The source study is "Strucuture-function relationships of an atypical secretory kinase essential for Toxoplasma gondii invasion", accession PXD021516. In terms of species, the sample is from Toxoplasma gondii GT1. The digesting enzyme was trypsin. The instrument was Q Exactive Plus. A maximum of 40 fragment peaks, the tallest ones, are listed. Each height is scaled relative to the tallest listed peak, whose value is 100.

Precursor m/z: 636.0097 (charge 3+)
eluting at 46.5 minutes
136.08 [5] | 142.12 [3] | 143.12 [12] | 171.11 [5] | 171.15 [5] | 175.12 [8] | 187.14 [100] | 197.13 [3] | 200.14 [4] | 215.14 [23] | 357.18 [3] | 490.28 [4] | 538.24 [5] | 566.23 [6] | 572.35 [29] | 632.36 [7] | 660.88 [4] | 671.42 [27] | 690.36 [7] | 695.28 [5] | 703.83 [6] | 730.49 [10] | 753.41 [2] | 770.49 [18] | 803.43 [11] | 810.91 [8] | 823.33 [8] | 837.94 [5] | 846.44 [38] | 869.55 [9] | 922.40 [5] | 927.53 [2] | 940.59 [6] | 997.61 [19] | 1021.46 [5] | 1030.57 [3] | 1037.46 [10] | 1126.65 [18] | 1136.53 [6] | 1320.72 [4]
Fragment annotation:
- internal AV-CO, 143.12
- internal AV, 171.11
- y1, 175.12
- a2, 187.14
- b2-H2O, 197.13
- b2, 215.14
- y5, 572.35
- y12²⁺, 632.36
- y13²⁺, 660.88
- y6, 671.42
- y15²⁺, 753.41
- y7, 770.49
- y16²⁺, 810.91
- y17-NH3²⁺, 837.94
- y17²⁺, 846.44
- y8, 869.55
- y9, 940.59
- y10, 997.61
- b11, 1037.46
- y11, 1126.65
- b12, 1136.53
- y13, 1320.72
Top hit: TIADNAGHEGAVVVGNLLR
Estimated confidence: high, 99%
Could also be: none in contention
Chemical formula: C81H136N26O27
Monoisotopic mass: 1905.0068 Da
Explained intensity: 79%
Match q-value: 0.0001
Protein's organism: Toxoplasma gondii
Observed mass: 1905.007 Da
Likely also present: LENILAEPFAR, 2+, precursor 636.85. Ions: b3 357.18, y4 490.28, y6 690.36, y7 803.43, y9 1030.57